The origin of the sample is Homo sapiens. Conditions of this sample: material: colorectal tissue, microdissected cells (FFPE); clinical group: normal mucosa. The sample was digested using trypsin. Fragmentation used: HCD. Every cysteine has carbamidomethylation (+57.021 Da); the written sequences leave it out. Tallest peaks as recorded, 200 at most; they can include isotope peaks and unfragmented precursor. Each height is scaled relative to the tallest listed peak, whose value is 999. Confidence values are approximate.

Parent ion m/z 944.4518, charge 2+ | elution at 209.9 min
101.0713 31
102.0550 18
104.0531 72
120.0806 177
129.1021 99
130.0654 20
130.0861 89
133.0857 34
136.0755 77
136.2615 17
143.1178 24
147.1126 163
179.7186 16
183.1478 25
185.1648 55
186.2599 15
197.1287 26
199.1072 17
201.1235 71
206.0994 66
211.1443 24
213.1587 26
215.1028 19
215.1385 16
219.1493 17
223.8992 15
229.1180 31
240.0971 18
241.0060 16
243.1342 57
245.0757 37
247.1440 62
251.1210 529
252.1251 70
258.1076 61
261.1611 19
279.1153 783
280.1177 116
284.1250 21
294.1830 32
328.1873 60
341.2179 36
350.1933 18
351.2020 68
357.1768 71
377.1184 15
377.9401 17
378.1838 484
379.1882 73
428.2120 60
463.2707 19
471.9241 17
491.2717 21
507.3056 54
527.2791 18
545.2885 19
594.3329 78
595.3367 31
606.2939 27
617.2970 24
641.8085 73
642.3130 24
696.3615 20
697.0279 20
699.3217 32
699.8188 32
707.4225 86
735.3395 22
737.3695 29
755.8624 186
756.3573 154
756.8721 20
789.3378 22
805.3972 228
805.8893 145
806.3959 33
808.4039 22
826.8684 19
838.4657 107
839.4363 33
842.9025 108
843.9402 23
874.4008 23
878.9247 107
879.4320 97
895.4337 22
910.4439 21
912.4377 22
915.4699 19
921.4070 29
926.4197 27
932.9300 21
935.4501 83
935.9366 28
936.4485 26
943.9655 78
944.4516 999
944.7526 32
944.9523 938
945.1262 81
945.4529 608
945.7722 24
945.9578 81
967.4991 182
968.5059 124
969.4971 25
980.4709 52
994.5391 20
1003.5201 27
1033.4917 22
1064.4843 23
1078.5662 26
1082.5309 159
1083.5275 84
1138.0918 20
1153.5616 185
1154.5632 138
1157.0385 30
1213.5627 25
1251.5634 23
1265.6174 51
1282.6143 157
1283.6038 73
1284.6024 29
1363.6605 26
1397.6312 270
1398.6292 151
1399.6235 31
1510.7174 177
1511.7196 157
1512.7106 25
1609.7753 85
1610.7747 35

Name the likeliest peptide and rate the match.
MFVLDEADEMLSRGFK, probability 99%

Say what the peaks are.
147.1126: y1
294.1830: y2
351.2020: y3
507.3056: y4
594.3329: y5
707.4225: y6
838.4657: y7
967.4991: y8
1082.5309: y9
1153.5616: y10
1282.6143: y11
641.8085: y11 2+
1397.6312: y12
699.3217: y12 2+
1510.7174: y13
755.8624: y13 2+
1609.7753: y14
805.3972: y14 2+
878.9247: y15 2+
279.1153: b2
378.1838: b3
491.2717: b4
606.2939: b5
735.3395: b6
921.4070: b8
129.1021: y1-H2O
130.0861: y1-NH3
251.1210: a2
350.1933: a3
463.2707: a4
935.4501: precursor-H2O 2+
935.9366: precursor-NH3 2+
944.4516: precursor 2+
185.1648: internal-VL-CO
201.1235: internal-LS
213.1587: internal-VL
219.1493: internal-FV-CO
229.1180: internal-LD
245.0757: internal-DE
247.1440: internal-FV
328.1873: internal-VLD
102.0550: immonium E
104.0531: immonium M
120.0806: immonium F
252.1251: a2 iso1
280.1177: b2 iso1
379.1882: b3 iso1
595.3367: y5 iso1
642.3130: y11 2+ iso1
699.8188: y12 2+ iso1
756.3573: y13 2+ iso1
879.4320: y15 2+ iso1
944.9523: precursor 2+ iso1
945.4529: precursor 2+ iso2
945.9578: precursor 2+ iso3
968.5059: y8 iso1
1083.5275: y9 iso1
1154.5632: y10 iso1
1398.6292: y12 iso1
1399.6235: y12 iso2
1511.7196: y13 iso1
1512.7106: y13 iso2
1610.7747: y14 iso1

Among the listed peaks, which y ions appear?
y1, y2, y3, y4, y5, y6, y7, y8, y9, y10, y11, y12, y13, y14 and y15.

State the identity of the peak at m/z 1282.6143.
m/z 1282.6143: y11, the last 11 residues (EADEMLSRGFK), charge 1+.